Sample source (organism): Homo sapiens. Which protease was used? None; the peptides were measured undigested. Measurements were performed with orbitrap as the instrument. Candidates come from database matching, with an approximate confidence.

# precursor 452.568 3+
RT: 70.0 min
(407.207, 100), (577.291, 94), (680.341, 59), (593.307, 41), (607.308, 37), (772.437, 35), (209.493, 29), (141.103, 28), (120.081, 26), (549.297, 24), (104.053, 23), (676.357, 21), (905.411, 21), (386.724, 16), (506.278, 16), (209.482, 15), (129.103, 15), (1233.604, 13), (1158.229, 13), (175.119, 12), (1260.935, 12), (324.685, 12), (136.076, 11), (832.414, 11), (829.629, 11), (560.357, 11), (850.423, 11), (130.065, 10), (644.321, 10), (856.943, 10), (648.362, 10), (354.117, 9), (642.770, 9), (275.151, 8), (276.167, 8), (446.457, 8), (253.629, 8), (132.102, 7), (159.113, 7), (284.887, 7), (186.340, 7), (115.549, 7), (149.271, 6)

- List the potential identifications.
  YRWAVSSVMTR
Posterior probability: 0.99

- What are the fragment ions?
  407.207: y3; 577.291: b4; 680.341: y6; 593.307: y5; 549.297: a4; 104.053: immonium M; 676.357: b5; 506.278: y4; 175.119: y1; 136.076: immonium Y; 832.414: b7-H2O; 850.423: b7; 648.362: a5; 276.167: y2; 253.629: b3^2+